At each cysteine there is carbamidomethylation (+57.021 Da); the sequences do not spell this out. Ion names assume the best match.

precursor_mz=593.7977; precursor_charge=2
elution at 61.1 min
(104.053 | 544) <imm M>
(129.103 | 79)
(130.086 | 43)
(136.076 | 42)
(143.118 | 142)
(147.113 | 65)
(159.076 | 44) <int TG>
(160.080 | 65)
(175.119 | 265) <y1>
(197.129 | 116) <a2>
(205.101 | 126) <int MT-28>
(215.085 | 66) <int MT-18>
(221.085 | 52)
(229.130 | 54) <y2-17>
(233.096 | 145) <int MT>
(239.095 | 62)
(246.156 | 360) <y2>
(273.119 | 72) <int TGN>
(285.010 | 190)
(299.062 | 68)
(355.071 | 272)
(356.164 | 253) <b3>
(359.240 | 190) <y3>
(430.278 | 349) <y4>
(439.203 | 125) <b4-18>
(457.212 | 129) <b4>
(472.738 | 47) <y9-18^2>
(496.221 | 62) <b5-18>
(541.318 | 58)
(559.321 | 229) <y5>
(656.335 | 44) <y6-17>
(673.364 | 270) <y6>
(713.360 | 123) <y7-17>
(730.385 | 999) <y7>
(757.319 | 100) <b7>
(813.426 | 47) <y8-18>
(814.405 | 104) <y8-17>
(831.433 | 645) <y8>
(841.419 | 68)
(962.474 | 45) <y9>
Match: (pyro)-QLMTGNEAIAR
Estimated confidence: 0.99
Mods: cyclisation to pyroglutamate on the N-terminus
Mass error: -0.3 ppm
Species: Clostridioides difficile

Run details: The sample derives from Clostridioides difficile 630. Conditions of this sample: strain: 630; material: spores; extract: total spore proteins, urea 8 M. The protein sample was treated with trypsin for digestion. Which instrument and fragmentation? Q Exactive HF and HCD.